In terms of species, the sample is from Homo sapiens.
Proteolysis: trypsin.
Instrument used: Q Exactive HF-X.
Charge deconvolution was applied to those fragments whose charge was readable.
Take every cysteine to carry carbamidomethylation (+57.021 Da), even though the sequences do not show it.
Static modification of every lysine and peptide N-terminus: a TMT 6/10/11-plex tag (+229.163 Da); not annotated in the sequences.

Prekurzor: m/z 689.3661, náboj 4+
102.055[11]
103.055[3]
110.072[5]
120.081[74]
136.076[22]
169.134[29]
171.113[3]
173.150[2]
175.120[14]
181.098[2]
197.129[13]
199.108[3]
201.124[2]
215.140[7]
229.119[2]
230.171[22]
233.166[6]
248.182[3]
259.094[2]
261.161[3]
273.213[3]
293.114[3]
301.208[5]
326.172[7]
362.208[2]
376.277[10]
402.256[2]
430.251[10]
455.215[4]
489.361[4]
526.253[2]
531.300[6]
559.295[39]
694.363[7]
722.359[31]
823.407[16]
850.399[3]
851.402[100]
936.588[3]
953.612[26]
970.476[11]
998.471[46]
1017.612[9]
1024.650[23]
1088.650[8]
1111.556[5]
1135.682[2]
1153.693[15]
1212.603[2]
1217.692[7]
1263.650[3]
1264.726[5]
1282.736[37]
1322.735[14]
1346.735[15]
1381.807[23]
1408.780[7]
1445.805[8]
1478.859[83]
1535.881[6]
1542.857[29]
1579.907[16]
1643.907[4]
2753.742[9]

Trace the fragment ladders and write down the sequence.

The uncharged mass of the precursor at m/z 689.3661 (4+) is 2753.435 Da.

y series, reading in from the C-terminus, initial value water plus a proton (19.018):
y1 175.120: +156.102 = R
y 1017.612: +842.492 = an unresolved gap
y 1088.650: +71.038 = A
y 1217.692: +129.042 = E
y 1346.735: +129.043 = E
y 1445.805: +99.070 = V
y 1542.857: +97.052 = P
y 1643.907: +101.050 = T
Delta (MH+ - last y): 1110.54 = an unresolved gap

Beginning at a proton (1.007), read the b ions from the N-terminus:
b1 301.208: +300.201 = A with the terminal +229.16
b2 430.251: +129.043 = E
b3 559.295: +129.044 = E
b4 722.359: +163.064 = Y
b5 851.402: +129.043 = E
b6 998.471: +147.069 = F
b7 1111.556: +113.085 = L/I
b8 1212.603: +101.047 = T

Reading, N- to C-terminus: AEEYEFLTPVEEA<gap 842.492>R (unresolved stretches are given as masses). L stands for leucine or isoleucine, which have the same mass.

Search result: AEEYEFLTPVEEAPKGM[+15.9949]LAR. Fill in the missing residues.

842.492: PK[+229.1629]GM[+15.9949]LA, 842.489 by calculation
The peptide's calculated mass is 2753.435 Da.

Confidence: 99%
What each peak is:
- 175.120: y1
- 1017.612: y7
- 1088.650: y8
- 1217.692: y9
- 1346.735: y10
- 1445.805: y11
- 1542.857: y12
- 1643.907: y13
- 301.208: b1
- 430.251: b2
- 559.295: b3
- 722.359: b4
- 851.402: b5
- 998.471: b6
- 1111.556: b7
- 1212.603: b8
- 953.612: y7-CH4SO
- 1024.650: y8-CH4SO
- 1153.693: y9-CH4SO
- 1282.736: y10-CH4SO
- 1381.807: y11-CH4SO
- 1478.859: y12-CH4SO
- 1579.907: y13-CH4SO
- 273.213: a1
- 402.256: a2
- 531.300: a3
- 694.363: a4
- 823.407: a5
- 970.476: a6
- 169.134: int PV-CO
- 171.113: int TP-CO
- 181.098: int TP-H2O
- 197.129: int PV
- 199.108: int TP
- 201.124: int VE-CO
- 215.140: int LT
- 229.119: int VE
- 233.166: int FL-CO
- 259.094: int EE
- 261.161: int FL
- 293.114: int EY
- 326.172: int PVE
- 362.208: int FLT
- 455.215: int PVEE
- 526.253: int PVEEA
- 102.055: imm. E
- 120.081: imm. F
- 136.076: imm. Y
- 230.171: tag ion